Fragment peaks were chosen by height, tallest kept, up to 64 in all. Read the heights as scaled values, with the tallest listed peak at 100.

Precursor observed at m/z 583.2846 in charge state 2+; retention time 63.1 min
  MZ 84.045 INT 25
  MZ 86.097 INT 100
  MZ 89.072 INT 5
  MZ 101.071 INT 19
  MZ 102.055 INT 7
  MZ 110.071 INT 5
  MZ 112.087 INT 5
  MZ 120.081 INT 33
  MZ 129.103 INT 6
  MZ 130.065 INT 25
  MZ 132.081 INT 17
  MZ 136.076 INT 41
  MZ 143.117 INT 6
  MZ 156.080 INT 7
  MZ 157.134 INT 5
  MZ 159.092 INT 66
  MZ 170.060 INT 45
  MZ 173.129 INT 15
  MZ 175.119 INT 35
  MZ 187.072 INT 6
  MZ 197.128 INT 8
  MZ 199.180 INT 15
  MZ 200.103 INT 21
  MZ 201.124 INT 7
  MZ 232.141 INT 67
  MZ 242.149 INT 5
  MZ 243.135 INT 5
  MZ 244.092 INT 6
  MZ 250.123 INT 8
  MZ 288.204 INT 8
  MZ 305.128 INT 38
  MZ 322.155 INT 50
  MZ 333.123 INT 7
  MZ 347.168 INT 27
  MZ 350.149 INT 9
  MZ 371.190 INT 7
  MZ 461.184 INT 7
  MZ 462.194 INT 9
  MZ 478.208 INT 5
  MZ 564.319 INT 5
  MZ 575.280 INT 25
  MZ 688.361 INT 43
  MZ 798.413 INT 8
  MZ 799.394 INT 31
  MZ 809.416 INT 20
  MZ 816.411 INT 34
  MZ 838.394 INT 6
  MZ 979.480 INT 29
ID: WYQLLDDGR
Estimated probability: 99%
Runners-up: none found
Modified residues: none; Monoisotopic mass: 1164.5564 Da; Mass error: -1.5 ppm; Matched intensity: 65%; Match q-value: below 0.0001
Peak labels:
  MZ 84.045 INT 25 immonium Q-NH3
  MZ 86.097 INT 100 immonium L/I
  MZ 89.072 INT 5 none
  MZ 101.071 INT 19 immonium Q
  MZ 102.055 INT 7 none
  MZ 110.071 INT 5 none
  MZ 112.087 INT 5 immonium R-NH3
  MZ 120.081 INT 33 none
  MZ 129.103 INT 6 none
  MZ 130.065 INT 25 none
  MZ 132.081 INT 17 none
  MZ 136.076 INT 41 immonium Y
  MZ 143.117 INT 6 none
  MZ 156.080 INT 7 none
  MZ 157.134 INT 5 none
  MZ 159.092 INT 66 immonium W
  MZ 170.060 INT 45 none
  MZ 173.129 INT 15 none
  MZ 175.119 INT 35 y1
  MZ 187.072 INT 6 none
  MZ 197.128 INT 8 none
  MZ 199.180 INT 15 none
  MZ 200.103 INT 21 none
  MZ 201.124 INT 7 none
  MZ 232.141 INT 67 y2
  MZ 242.149 INT 5 int(QL)
  MZ 243.135 INT 5 none
  MZ 244.092 INT 6 none
  MZ 250.123 INT 8 none
  MZ 288.204 INT 8 none
  MZ 305.128 INT 38 none
  MZ 322.155 INT 50 a2
  MZ 333.123 INT 7 none
  MZ 347.168 INT 27 y3
  MZ 350.149 INT 9 b2
  MZ 371.190 INT 7 none
  MZ 461.184 INT 7 b3-NH3
  MZ 462.194 INT 9 y4
  MZ 478.208 INT 5 b3
  MZ 564.319 INT 5 none
  MZ 575.280 INT 25 y5
  MZ 688.361 INT 43 y6
  MZ 798.413 INT 8 y7-H2O
  MZ 799.394 INT 31 y7-NH3
  MZ 809.416 INT 20 none
  MZ 816.411 INT 34 y7
  MZ 838.394 INT 6 none
  MZ 979.480 INT 29 y8

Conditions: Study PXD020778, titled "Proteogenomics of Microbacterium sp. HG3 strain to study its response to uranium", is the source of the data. The sample originates from Microbacterium sp. Experimental condition: strain: HG3. Enzymatic digestion was performed using trypsin. For these measurements the instrument was Q Exactive HF.